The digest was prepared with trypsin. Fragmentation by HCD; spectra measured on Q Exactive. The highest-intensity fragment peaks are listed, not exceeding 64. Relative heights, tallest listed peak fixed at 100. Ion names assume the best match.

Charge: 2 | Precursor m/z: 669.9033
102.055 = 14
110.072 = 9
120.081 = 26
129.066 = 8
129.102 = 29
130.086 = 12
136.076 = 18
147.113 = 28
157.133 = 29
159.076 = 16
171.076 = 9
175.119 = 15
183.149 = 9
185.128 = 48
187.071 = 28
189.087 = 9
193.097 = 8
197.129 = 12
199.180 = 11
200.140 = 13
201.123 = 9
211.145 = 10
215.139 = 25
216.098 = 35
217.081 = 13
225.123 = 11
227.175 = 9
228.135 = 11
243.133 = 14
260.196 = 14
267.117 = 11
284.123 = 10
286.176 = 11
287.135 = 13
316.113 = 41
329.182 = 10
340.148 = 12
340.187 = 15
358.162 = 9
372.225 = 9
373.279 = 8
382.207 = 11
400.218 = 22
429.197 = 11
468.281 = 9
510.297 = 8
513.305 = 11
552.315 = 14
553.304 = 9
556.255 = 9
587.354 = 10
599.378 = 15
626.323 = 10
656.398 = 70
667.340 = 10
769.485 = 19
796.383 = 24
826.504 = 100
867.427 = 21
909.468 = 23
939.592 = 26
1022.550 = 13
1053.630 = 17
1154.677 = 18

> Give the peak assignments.
147.113  y1
260.196  y2
373.279  y3
599.378  y5
656.398  y6
769.485  y7
826.504  y8
939.592  y9
1053.630  y10
1154.677  y11
185.128  b2
286.176  b3
400.218  b4
513.305  b5
129.102  y1-H2O
130.086  y1-NH3
382.207  b4-H2O
552.315  b6-H2O
553.304  b6-NH3
157.133  a2
372.225  a4
199.180  internal LL-CO
200.140  internal NL-CO
215.139  internal EL-CO
216.098  internal TN
225.123  internal EL-H2O
227.175  internal LL
228.135  internal NL
243.133  internal EL
284.123  internal GPE
287.135  internal ATN
329.182  internal TNL
340.187  internal PEL
102.055  imm E

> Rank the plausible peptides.
IATNLGIGPELLK (99%)
Probably co-isolated: DAELLEDTYLR, charge 2, m/z 669.33; its peaks: y1 175.119, b2 187.071, b3 316.113, b4 429.197, y5 667.340, y6 796.383, y7 909.468, y8 1022.550